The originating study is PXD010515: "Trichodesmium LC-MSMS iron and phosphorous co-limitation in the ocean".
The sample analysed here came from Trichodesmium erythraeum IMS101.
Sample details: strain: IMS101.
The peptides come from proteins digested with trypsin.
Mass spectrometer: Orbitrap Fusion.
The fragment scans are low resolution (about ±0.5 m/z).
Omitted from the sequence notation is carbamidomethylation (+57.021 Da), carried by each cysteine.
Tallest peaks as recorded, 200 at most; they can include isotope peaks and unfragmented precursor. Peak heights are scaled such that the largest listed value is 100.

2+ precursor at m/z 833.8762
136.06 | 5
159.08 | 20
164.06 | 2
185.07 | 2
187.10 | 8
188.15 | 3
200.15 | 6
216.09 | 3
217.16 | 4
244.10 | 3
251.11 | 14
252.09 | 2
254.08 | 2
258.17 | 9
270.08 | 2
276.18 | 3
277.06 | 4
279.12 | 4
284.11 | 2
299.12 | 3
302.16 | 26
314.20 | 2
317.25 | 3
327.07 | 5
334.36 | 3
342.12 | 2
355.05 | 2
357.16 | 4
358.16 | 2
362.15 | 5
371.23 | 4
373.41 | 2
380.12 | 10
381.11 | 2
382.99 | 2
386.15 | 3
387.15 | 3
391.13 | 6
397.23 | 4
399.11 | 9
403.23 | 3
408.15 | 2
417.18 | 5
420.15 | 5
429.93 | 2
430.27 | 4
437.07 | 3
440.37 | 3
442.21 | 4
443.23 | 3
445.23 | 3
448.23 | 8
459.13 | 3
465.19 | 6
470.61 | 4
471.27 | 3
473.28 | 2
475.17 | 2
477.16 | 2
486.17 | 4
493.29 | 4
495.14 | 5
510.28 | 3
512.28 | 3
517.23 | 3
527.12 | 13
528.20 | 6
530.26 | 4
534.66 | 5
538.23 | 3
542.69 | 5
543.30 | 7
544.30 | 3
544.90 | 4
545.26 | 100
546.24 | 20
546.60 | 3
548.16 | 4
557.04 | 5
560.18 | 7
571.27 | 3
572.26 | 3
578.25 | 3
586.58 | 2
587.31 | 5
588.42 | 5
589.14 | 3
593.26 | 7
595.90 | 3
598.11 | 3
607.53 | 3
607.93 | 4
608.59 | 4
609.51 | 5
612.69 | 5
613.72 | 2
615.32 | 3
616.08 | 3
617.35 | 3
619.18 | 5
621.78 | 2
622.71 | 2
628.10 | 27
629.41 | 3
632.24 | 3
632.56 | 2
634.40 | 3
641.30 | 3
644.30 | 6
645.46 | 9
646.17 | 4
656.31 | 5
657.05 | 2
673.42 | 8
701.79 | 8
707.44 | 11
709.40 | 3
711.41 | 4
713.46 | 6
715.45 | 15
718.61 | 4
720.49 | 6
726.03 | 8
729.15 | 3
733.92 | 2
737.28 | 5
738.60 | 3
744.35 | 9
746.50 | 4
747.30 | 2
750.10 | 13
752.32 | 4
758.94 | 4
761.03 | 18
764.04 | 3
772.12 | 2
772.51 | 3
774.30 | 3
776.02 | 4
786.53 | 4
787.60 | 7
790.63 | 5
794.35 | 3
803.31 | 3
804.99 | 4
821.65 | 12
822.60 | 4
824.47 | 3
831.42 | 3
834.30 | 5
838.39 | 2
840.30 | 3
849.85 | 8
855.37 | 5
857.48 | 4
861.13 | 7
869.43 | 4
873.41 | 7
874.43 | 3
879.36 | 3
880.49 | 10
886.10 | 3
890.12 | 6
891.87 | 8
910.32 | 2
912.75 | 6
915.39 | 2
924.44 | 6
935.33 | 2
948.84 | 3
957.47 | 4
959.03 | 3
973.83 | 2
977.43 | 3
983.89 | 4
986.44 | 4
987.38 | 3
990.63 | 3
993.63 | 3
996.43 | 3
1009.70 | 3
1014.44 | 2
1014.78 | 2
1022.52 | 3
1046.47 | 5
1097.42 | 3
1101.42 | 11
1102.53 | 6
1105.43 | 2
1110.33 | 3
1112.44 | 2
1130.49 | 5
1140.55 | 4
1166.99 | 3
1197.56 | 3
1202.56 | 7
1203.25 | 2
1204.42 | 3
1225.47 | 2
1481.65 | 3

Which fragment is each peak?
y2 276.18, y3 391.13, y4 448.23, y5 545.26, y7 744.35, y8 873.41, y9 986.44, y10 1101.42, b2 187.10, b3 302.16, b4 465.19, b7 794.35, y2-18 258.17, y6-17 656.31, y8-18 855.37, b3-18 284.11, b10-17 1105.43, a2 159.08, a5 538.23, Imm-Y 136.06, y5 M+1 546.24, y8 M+1 874.43, y9 M+1 987.38, y10 M+1 1102.53

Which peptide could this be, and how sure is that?
SVDYTDLEAQPGDEK [99%]

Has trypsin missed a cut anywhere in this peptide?
Zero missed sites.